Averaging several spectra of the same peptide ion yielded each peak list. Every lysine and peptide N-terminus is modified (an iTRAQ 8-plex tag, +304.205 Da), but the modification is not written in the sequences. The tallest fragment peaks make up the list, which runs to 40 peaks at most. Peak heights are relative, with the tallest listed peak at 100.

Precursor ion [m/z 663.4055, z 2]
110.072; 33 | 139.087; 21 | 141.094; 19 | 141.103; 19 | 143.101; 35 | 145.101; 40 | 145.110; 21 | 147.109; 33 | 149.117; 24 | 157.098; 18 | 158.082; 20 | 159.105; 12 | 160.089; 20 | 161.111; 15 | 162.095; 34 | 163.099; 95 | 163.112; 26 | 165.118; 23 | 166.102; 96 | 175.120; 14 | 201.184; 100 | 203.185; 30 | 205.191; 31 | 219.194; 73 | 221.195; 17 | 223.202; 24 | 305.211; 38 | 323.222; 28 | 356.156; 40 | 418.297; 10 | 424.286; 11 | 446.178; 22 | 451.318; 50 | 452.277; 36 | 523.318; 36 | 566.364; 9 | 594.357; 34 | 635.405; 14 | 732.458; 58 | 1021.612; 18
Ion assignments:
| m/z | ion |
|---|---|
| 305.211 | whole tag |
| 424.286 | a1 |
| 451.318 | y1 |
| 452.277 | b1 |
| 523.318 | b2 |
| 566.364 | a3 |
| 594.357 | b3 |
| 635.405 | y3 |
| 732.458 | y4 |
Leading candidate: FAAPPSK
Estimated confidence: 0.99
Modified residues: only the fixed ones; Calculated mass: 1324.7964 Da; Protein's organism: Escherichia coli; Residues whose order the peaks leave open: P5-S6

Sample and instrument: Organism(s): Escherichia coli. Fragmentation by HCD.